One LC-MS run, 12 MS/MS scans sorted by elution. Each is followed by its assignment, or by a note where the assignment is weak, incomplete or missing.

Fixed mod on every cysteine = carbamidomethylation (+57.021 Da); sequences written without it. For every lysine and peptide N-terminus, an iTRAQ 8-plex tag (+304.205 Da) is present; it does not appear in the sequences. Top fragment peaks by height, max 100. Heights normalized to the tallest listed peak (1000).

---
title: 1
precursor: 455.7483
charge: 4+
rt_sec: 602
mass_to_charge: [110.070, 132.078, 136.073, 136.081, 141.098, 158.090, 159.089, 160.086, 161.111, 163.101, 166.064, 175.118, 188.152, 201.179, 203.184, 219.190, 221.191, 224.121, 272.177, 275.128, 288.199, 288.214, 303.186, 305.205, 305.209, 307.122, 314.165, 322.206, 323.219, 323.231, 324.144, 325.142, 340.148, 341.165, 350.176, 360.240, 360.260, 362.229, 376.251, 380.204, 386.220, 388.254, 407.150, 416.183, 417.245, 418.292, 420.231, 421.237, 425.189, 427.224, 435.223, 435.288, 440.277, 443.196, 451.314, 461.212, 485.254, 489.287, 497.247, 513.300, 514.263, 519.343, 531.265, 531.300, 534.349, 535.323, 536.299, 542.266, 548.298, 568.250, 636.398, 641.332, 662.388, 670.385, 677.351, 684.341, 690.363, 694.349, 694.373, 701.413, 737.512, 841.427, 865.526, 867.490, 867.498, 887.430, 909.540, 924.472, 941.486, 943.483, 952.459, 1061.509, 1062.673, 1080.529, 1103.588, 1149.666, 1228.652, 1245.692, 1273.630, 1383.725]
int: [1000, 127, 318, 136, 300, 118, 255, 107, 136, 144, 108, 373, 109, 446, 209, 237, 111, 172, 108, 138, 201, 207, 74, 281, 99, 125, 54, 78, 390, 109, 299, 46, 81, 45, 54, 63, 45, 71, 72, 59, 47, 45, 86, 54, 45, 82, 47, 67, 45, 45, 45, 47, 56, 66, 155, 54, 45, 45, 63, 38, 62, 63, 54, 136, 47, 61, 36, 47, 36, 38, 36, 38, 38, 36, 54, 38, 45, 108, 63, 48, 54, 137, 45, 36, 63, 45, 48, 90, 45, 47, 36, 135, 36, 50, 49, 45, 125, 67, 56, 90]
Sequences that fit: no peptide assigned

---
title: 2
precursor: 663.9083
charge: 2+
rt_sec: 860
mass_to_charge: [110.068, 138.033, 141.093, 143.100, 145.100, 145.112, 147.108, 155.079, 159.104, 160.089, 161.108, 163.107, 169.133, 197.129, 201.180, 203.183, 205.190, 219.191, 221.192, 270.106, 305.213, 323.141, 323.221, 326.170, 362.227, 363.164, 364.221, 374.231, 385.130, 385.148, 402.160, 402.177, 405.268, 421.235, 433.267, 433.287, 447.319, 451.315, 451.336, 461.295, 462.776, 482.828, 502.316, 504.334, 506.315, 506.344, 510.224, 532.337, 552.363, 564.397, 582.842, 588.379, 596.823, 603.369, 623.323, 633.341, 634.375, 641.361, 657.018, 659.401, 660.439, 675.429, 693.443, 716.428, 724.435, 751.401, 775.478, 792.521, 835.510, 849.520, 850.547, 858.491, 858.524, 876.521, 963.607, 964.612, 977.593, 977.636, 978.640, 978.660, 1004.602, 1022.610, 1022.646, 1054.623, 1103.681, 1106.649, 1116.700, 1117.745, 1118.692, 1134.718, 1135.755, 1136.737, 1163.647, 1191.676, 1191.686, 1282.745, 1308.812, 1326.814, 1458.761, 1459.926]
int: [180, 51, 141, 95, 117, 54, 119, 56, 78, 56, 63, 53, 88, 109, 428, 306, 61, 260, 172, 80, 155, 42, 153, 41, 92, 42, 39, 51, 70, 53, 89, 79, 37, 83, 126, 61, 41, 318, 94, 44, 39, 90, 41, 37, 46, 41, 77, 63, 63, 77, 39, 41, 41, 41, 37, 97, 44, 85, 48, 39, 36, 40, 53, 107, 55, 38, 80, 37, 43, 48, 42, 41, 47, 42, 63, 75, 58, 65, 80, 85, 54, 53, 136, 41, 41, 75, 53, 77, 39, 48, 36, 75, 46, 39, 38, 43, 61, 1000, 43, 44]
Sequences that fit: none found

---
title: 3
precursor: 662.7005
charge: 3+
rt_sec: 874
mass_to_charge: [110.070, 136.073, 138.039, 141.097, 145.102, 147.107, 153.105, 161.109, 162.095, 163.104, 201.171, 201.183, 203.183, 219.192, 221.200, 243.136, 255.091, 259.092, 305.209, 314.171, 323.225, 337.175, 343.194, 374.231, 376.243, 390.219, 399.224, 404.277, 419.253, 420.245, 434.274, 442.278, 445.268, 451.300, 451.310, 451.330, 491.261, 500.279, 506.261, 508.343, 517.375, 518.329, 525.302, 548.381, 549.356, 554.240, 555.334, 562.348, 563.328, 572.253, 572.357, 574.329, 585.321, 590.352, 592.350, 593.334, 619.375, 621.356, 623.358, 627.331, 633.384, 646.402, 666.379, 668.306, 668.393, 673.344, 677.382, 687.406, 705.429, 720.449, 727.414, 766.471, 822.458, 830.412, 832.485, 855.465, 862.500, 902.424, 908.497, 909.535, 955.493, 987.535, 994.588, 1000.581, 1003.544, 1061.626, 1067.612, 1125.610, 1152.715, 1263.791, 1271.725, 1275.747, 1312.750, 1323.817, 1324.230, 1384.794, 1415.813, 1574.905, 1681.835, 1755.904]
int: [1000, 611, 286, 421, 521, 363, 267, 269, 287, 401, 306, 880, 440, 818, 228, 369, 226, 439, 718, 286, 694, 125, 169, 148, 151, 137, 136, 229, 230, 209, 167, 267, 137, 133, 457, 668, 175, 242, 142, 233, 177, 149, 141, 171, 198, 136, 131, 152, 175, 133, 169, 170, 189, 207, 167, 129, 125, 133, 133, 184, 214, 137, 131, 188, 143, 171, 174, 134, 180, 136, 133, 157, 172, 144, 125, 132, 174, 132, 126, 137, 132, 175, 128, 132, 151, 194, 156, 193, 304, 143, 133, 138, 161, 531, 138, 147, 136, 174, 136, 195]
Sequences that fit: no reliable match

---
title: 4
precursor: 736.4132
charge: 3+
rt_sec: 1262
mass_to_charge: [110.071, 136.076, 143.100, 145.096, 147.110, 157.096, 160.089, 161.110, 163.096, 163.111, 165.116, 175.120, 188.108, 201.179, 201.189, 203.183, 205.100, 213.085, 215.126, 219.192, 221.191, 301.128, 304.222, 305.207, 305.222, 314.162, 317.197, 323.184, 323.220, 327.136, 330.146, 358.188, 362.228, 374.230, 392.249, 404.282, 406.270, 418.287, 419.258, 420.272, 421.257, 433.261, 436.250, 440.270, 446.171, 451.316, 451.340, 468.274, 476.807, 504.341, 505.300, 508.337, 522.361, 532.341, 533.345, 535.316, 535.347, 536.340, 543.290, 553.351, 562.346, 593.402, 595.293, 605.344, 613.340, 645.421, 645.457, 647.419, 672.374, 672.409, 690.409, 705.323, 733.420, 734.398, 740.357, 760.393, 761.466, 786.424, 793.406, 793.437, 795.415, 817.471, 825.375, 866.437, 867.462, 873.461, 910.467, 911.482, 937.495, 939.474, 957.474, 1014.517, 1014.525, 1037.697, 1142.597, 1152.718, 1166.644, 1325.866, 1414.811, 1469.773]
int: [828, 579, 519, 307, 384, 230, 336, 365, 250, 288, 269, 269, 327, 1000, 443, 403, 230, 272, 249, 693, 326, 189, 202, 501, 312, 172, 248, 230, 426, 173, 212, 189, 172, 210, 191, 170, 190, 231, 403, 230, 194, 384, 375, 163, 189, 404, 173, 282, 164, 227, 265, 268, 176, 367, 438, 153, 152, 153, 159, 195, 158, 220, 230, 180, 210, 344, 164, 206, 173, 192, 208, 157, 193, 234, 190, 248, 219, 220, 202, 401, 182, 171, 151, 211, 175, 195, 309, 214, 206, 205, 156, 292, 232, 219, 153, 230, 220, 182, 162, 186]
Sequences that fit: unassigned

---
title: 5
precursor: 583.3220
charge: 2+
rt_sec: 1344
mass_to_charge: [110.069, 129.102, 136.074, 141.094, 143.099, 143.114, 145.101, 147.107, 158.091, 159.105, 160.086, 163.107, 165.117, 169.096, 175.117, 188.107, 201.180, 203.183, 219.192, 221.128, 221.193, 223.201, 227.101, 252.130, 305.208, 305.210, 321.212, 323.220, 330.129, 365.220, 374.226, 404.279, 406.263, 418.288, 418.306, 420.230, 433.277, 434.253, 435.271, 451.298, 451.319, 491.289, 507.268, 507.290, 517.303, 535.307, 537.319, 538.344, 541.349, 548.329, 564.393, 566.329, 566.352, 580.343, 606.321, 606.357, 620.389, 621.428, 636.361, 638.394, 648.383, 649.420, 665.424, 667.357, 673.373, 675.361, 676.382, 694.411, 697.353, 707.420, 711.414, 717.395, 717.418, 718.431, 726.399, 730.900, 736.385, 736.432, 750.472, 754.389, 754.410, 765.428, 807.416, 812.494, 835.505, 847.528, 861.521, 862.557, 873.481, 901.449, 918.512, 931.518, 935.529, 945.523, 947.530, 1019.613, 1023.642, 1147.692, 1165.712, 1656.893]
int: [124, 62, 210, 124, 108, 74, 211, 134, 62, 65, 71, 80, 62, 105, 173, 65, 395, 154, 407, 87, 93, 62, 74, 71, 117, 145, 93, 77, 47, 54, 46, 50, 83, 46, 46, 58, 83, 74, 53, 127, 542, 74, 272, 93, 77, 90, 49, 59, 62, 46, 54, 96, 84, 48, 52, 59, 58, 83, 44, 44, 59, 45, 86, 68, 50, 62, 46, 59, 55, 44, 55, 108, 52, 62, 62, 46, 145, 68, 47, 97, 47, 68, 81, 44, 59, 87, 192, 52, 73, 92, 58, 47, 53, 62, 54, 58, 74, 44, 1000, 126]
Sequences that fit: not identified

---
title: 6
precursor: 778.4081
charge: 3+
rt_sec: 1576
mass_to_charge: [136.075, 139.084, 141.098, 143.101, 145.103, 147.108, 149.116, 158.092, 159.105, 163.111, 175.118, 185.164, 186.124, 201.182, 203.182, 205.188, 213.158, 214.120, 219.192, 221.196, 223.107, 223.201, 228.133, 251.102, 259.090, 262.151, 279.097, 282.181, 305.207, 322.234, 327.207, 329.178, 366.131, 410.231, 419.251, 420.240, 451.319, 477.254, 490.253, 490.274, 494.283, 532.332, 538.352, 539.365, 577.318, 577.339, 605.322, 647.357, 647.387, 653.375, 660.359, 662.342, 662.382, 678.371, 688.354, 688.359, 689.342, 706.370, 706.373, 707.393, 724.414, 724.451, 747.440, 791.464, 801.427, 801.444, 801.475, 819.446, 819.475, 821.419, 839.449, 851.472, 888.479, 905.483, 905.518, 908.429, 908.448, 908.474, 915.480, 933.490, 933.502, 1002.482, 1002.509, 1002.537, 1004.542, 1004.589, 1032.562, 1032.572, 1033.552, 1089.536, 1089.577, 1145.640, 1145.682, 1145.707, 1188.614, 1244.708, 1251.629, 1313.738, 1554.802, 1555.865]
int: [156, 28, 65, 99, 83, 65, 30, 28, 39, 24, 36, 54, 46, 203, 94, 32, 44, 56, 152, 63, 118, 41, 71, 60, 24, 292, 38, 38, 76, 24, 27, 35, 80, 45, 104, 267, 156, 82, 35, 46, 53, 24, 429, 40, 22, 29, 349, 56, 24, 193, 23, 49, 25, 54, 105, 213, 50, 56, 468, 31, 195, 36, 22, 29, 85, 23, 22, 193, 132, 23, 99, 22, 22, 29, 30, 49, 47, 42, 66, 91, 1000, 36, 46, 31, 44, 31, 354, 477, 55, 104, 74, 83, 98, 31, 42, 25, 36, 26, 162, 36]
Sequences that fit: unidentified

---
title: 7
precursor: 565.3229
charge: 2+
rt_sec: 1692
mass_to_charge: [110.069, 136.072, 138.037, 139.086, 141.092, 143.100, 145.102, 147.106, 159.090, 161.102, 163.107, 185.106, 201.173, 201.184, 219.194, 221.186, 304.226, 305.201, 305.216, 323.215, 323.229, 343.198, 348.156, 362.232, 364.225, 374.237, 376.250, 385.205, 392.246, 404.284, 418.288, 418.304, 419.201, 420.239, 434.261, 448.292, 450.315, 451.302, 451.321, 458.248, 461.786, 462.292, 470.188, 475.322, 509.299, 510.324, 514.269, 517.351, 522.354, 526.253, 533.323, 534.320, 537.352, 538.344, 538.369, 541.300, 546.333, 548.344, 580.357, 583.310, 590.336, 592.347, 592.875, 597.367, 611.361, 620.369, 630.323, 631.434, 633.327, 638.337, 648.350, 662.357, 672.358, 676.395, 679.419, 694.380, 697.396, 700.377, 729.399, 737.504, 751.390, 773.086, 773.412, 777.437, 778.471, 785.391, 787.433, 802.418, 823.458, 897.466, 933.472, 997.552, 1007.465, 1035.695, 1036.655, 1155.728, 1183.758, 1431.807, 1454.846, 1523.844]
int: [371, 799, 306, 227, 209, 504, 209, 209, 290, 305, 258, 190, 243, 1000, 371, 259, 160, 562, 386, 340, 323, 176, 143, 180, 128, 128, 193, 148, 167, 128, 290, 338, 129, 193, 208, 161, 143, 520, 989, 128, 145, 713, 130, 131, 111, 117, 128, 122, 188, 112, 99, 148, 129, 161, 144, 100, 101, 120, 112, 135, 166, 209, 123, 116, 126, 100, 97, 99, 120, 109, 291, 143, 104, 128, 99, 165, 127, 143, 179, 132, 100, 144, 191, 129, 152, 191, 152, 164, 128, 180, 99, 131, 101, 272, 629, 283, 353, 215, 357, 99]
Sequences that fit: not identified

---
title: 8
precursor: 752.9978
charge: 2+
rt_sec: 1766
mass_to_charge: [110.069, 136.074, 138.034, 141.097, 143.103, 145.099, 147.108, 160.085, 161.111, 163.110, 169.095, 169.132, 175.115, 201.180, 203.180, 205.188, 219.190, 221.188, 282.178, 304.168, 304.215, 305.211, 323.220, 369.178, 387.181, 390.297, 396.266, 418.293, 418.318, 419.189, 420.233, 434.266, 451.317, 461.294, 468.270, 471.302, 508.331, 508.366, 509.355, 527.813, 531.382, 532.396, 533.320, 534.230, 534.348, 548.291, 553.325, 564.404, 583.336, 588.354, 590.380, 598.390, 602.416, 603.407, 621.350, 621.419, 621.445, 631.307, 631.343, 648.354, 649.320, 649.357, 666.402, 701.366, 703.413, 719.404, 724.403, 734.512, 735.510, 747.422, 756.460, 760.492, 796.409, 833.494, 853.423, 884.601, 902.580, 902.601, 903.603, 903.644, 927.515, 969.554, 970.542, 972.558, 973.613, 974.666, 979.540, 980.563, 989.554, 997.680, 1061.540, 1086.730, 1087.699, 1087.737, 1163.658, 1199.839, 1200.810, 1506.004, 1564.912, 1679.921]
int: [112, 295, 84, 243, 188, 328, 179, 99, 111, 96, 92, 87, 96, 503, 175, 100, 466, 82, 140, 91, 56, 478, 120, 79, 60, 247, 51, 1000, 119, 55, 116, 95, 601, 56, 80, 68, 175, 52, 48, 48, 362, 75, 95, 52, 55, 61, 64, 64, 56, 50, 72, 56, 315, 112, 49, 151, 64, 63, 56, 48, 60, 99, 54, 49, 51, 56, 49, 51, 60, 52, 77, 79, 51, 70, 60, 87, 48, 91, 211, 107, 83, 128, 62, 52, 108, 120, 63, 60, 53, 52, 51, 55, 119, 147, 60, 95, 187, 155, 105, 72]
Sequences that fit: no reliable match

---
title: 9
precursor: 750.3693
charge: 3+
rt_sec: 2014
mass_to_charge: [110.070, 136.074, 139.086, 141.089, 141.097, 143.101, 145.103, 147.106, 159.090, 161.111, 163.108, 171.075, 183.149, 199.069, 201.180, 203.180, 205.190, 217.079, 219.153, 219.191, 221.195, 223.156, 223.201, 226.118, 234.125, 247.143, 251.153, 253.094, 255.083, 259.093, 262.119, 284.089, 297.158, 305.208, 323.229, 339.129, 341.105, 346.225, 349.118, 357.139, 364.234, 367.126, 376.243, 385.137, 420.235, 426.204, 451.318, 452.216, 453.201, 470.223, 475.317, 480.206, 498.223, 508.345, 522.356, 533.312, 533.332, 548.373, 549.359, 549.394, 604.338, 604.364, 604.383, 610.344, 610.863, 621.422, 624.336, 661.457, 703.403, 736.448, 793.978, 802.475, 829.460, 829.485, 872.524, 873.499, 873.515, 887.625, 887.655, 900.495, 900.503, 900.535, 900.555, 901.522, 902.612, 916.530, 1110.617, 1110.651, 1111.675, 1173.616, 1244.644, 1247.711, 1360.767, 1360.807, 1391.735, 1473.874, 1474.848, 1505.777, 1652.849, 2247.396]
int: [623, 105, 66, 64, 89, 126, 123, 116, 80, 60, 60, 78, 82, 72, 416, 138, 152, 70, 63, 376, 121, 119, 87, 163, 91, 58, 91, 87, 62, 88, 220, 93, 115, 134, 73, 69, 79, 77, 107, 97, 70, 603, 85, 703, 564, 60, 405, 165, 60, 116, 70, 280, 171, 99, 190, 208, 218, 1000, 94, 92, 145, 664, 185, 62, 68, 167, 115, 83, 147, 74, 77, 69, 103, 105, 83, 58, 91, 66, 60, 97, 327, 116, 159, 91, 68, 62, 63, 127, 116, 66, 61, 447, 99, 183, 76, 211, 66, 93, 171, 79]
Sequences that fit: unidentified

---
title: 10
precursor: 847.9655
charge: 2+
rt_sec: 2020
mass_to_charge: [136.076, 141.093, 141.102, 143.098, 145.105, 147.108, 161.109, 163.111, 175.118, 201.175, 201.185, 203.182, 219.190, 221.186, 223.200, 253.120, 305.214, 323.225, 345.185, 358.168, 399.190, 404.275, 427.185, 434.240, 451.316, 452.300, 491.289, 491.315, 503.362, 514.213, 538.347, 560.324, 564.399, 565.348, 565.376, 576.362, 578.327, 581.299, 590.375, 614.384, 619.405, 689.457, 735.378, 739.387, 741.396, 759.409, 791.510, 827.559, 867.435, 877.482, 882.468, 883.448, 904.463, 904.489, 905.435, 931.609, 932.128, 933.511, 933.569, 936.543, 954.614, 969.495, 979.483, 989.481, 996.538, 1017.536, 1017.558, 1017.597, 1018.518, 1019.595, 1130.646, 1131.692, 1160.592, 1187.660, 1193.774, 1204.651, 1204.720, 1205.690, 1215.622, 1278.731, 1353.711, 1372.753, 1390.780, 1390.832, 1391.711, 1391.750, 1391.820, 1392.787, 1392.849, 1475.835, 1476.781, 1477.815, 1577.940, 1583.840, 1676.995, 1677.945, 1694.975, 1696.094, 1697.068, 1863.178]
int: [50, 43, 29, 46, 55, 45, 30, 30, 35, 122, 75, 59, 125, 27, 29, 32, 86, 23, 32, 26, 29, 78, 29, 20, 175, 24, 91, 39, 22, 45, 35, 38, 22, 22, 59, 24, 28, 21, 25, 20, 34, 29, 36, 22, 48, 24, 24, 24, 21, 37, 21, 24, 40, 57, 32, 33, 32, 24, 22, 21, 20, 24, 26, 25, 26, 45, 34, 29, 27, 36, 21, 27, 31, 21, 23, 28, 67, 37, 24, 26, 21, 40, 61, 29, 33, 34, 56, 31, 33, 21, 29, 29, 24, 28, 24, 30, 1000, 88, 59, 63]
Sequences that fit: {"WSYYLINK": "medium"}
Peak identities: 136.08 -> imm(Y); 305.21 -> whole tag; 451.32 -> y1+; 491.29 -> b1+; 560.32 -> b2-H2O+; 578.33 -> b2+; 741.40 -> b3+; 904.46 -> b4+; 1017.54 -> b5+; 1187.66 -> y7-NH3+; 1694.98 -> p+

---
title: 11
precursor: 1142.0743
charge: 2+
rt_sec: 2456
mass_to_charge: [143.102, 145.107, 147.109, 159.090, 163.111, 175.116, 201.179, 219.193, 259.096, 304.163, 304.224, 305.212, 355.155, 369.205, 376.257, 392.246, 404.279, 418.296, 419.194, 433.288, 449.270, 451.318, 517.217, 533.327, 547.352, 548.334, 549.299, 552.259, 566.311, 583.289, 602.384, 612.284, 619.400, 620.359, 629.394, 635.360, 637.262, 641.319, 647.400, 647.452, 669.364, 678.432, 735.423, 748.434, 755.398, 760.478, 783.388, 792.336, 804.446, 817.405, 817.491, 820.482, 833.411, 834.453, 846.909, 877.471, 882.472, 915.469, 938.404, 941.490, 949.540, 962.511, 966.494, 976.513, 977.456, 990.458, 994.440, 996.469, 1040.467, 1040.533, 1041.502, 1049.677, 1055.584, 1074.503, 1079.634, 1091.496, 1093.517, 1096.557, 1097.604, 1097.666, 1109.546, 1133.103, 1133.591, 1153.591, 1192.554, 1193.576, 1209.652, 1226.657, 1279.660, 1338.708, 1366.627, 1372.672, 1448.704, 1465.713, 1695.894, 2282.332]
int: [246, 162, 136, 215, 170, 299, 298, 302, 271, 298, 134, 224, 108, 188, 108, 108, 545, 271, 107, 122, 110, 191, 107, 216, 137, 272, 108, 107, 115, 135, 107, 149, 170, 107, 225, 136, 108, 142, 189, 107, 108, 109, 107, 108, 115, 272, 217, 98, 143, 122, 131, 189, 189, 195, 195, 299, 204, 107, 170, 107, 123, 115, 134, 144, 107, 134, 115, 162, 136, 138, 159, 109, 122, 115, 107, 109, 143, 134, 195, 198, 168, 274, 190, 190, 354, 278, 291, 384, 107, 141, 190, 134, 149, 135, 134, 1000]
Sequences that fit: unidentified

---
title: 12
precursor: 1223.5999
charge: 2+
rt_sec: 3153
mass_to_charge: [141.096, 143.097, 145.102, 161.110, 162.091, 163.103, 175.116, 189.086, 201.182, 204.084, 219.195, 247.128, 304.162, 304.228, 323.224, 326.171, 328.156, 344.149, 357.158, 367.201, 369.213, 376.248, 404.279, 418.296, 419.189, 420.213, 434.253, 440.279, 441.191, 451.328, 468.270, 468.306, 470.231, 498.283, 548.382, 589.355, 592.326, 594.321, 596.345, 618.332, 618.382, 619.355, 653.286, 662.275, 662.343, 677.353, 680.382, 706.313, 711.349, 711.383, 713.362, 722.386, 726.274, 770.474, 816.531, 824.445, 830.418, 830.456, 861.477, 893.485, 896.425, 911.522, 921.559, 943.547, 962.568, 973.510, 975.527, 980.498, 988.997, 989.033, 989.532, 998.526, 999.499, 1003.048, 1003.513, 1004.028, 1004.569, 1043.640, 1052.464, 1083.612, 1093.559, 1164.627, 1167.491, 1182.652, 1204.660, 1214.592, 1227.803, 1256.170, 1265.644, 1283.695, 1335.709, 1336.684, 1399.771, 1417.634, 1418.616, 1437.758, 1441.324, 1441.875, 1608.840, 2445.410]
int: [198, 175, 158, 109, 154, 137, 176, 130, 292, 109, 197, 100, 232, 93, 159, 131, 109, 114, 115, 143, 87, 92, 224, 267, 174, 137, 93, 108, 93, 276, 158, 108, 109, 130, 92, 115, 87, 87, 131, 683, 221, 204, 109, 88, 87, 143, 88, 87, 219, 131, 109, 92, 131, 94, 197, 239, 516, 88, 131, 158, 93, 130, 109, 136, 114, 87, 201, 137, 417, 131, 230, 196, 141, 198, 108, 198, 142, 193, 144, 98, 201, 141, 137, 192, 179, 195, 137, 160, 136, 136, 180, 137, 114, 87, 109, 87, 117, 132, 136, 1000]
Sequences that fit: {"YGADLSSIATFSVPDGSIWR": "fairly high"}
Explained intensity: 20%
Peak identities: 175.12 -> y1+; 440.28 -> a1+; 468.27 -> b1+; 596.35 -> b3+; 618.33 -> y5+; 711.35 -> b4+; 824.45 -> b5+; 830.42 -> y7+; 980.50 -> b7-H2O+; 998.53 -> b7+; 999.50 -> y9-NH3+; 1164.63 -> b9-H2O+; 1182.65 -> b9+; 1265.64 -> b10-H2O+; 1283.70 -> b10+

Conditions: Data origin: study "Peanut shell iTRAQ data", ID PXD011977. Source species: Arachis hypogaea. Experimental condition: run type: fraction series; material: shell; extract: high-pH reversed-phase peptide fraction; itraq channels: mixed treatment conditions. Digest: trypsin. MS/MS acquired on TripleTOF 5600.